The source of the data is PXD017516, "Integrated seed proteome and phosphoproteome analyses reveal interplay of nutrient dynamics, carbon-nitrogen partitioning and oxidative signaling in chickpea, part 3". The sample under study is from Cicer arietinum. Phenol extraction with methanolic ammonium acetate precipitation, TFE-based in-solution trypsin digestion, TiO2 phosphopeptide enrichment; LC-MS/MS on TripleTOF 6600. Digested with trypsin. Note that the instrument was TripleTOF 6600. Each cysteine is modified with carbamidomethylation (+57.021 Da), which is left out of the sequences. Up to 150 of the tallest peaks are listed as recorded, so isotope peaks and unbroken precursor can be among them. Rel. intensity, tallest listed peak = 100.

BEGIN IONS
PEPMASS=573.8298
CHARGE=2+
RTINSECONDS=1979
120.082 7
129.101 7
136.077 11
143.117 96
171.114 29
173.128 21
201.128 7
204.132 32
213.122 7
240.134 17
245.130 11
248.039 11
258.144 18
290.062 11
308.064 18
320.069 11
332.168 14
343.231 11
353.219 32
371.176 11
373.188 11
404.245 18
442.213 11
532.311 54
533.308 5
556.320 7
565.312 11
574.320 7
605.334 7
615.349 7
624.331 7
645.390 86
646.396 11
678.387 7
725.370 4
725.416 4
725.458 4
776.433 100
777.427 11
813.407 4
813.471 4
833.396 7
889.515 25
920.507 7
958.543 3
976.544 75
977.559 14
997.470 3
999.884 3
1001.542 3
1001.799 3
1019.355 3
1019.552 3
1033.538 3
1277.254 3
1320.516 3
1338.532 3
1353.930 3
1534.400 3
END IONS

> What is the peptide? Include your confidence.
GLSLMLQSIGK
Est. probability: 0.99
Alternatives: none in contention

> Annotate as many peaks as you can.
y2 at 204.13 | y4 at 404.25 | y5 at 532.31 | y6 at 645.39 | y7 at 776.43 | y8 at 889.52 | y9 at 976.54 | b2 at 171.11 | b3 at 258.14 | b6 at 615.35 | y1-H2O at 129.10 | y9-H2O at 958.54 | b3-H2O at 240.13 | b4-H2O at 353.22 | b8-NH3 at 813.41 | a2 at 143.12 | prec-NH3++ at 565.31 | int. LM at 245.13 | int. MLQ at 373.19 | y6 13C at 646.40

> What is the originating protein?
Presequence protease 1, chloroplastic/mitochondrial-like (LOC101514969, A0A1S2YWZ3), residues 503 to 513.

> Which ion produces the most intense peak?
m/z 776.433 = y7; the last 7 residues (MLQSIGK), charge 1+.

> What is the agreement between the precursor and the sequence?
Calculated m/z 573.8312 implies an error of -2.4 ppm.